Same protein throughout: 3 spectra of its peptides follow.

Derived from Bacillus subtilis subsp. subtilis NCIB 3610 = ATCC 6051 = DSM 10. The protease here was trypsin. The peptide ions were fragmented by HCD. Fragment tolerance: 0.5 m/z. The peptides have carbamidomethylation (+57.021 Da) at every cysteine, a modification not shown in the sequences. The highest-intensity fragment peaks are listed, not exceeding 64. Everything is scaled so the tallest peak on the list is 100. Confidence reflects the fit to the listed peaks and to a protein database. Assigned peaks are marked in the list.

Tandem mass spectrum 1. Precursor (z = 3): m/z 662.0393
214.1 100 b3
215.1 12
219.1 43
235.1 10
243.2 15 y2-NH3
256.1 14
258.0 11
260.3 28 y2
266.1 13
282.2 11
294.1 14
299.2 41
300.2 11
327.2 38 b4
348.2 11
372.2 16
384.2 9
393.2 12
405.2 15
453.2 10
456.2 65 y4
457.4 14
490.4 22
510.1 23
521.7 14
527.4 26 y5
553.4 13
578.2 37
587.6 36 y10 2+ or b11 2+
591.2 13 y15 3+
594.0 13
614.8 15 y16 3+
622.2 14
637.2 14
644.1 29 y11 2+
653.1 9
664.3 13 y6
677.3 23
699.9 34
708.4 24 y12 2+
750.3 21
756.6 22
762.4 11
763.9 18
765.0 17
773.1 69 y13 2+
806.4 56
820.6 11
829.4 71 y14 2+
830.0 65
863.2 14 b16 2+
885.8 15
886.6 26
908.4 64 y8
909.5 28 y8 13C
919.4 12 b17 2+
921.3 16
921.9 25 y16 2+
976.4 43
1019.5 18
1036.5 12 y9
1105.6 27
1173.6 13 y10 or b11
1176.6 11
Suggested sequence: AAAIIEELHQPFHAPVIK
Conf.: secure, 99%

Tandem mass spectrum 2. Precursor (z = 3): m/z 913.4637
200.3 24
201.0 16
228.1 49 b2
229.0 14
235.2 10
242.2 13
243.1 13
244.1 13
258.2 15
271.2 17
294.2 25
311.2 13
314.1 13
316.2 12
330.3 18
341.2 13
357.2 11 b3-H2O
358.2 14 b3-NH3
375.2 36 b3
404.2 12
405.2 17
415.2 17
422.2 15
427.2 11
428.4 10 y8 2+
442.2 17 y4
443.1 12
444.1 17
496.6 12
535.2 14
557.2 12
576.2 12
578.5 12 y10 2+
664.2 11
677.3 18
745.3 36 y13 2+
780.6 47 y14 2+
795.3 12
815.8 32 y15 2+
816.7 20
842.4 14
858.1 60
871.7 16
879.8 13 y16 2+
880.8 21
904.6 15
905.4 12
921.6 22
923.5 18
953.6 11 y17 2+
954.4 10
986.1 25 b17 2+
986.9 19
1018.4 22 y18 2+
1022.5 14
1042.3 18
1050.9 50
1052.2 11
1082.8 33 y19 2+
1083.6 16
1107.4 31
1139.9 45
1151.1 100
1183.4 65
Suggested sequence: NLFSLEEM[Oxidation]QAAGYIYHSIGRPAVR
Conf.: secure, 99%

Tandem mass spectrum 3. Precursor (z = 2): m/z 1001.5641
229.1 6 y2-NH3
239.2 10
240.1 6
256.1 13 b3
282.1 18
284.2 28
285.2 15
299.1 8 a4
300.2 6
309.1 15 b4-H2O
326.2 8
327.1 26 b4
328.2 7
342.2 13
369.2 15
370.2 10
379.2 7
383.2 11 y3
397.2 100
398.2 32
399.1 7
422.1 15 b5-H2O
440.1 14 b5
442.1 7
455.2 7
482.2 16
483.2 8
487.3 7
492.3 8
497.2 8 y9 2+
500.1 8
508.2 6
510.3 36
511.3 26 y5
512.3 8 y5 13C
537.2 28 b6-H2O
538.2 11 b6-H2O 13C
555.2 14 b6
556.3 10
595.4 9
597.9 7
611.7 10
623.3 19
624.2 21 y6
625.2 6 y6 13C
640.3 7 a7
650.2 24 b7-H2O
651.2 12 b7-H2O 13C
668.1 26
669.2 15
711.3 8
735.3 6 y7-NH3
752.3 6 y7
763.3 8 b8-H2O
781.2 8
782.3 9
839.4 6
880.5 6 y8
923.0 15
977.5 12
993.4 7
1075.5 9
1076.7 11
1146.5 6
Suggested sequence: SAPALDIIPMLQQLGAHVK
Conf.: secure, 99%

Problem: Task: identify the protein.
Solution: UDP-glucose 6-dehydrogenase TuaD (tuaD, O32271).

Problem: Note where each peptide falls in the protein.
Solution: AAAIIEELHQPFHAPVIK (178-195), SAPALDIIPMLQQLGAHVK (329-347), NLFSLEEMQAAGYIYHSIGRPAVR (412-435).

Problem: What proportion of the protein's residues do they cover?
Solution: Sequence coverage: 61/461 residues, 13%.